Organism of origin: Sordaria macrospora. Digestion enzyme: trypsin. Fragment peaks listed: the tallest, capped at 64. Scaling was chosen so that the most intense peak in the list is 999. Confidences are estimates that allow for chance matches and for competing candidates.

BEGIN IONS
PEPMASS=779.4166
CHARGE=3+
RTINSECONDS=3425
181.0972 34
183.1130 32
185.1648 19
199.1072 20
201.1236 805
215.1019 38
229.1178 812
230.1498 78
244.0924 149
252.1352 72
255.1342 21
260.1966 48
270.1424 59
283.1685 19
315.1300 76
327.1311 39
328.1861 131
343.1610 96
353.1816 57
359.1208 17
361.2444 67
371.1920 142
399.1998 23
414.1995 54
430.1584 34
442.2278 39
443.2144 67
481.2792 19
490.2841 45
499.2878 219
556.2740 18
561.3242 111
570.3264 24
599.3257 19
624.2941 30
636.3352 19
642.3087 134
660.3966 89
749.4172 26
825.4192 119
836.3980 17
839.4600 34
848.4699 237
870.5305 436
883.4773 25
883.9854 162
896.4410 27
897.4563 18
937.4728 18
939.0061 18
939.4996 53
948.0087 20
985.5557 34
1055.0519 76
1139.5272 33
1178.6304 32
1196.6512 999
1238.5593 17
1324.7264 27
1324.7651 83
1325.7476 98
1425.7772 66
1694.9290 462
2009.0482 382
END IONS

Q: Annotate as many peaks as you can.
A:
* 260.1966 = y2 +LK
* 361.2444 = y3 +T
* 490.2841 = y4 +E
* 561.3242 = y5 +A
* 660.3966 = y6 +V
* 870.5305 = y8 +PI
* 985.5557 = y9 +D
* 1196.6512 = y11 +PN
* 1694.9290 = y16
* 2009.0482 = y19 +DQA
* 229.1178 = b2 +DL
* 328.1861 = b3 +V
* 443.2144 = b4 +D
* 642.3087 = b6 +QA
* 1178.6304 = y11-18
* 839.4600 = y16-17(2+)
* 939.0061 = y18-17(2+)
* 624.2941 = b6-18
* 201.1236 = a2
* 181.0972 = int. PT-18
* 199.1072 = int. PT
* 215.1019 = int. VD
* 230.1498 = int. TK
* 244.0924 = int. DQ
* 252.1352 = int. APT-18
* 270.1424 = int. APT
* 315.1300 = int. DQA
* 327.1311 = int. PND
* 343.1610 = int. VDQ
* 371.1920 = int. PTAT
* 414.1995 = int. VDQA
* 499.2878 = int. PTATK
* 636.3352 = int. PNDPIV

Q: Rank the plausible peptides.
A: {"DLVDQAPTATKPNDPIVAETLK": 0.99}